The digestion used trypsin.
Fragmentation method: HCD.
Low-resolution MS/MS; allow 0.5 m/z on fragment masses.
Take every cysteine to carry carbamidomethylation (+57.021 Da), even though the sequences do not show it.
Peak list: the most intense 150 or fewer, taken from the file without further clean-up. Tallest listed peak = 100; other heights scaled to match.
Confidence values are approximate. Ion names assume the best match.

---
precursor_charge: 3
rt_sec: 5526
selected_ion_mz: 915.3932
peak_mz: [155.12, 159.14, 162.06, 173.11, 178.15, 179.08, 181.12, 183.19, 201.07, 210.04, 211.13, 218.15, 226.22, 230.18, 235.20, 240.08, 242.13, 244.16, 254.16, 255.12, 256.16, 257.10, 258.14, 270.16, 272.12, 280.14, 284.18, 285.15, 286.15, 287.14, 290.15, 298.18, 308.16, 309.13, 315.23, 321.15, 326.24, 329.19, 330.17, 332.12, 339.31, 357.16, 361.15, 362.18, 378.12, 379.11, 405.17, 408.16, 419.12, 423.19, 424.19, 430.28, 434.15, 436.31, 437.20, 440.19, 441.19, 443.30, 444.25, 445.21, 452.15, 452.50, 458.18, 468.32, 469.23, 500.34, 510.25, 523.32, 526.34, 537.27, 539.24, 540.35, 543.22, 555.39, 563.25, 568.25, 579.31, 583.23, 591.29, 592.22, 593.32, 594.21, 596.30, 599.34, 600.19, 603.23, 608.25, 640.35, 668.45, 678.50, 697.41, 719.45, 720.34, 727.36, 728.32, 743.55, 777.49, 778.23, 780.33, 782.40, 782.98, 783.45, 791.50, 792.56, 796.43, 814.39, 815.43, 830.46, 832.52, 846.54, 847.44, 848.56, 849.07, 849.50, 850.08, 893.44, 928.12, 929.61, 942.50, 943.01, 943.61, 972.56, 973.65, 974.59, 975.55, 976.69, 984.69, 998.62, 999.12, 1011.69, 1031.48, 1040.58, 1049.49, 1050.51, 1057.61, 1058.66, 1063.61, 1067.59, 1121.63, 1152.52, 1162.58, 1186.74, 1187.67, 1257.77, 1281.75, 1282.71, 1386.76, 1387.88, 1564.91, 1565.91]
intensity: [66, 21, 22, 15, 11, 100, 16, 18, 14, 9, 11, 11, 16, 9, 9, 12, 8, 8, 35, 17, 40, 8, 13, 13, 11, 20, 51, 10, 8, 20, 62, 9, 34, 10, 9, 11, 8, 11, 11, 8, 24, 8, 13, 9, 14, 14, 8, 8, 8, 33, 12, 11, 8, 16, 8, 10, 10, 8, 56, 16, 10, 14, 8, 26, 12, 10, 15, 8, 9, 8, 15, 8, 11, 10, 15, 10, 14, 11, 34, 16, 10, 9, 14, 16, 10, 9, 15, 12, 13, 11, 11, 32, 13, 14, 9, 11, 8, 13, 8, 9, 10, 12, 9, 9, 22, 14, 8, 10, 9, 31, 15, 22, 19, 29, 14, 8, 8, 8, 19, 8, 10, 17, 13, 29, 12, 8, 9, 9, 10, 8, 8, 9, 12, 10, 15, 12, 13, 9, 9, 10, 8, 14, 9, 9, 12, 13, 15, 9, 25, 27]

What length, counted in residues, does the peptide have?
It contains 23 residues.

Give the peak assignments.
[(179.08, "y1"), (308.16, "y2"), (846.54, "y7"), (974.59, "y8"), (1121.63, "y9"), (1281.75, "y10"), (1564.91, "y12"), (782.98, "y12^2"), (832.52, "y13^2"), (218.15, "b2"), (378.12, "b3"), (640.35, "b5"), (727.36, "b6"), (814.39, "b7"), (998.62, "b17^2"), (290.15, "y2-18"), (1162.58, "b11-18"), (159.14, "W immonium"), (815.43, "b7+i"), (847.44, "y7+i"), (975.55, "y8+i"), (1565.91, "y12+i")]

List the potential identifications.
GCCFDSSIPGVPWCFKPLQEAEC
Confidence: confident

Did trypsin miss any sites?
Count: 0.

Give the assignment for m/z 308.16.
The ion y2 accounts for m/z 308.16: the last 2 residues (EC), charge 1+.

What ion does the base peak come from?
m/z 179.08 is labelled y1, which refers to the last residue (C), charge 1+.

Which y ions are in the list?
y1, y2, y7, y8, y9, y10, y12 and y13.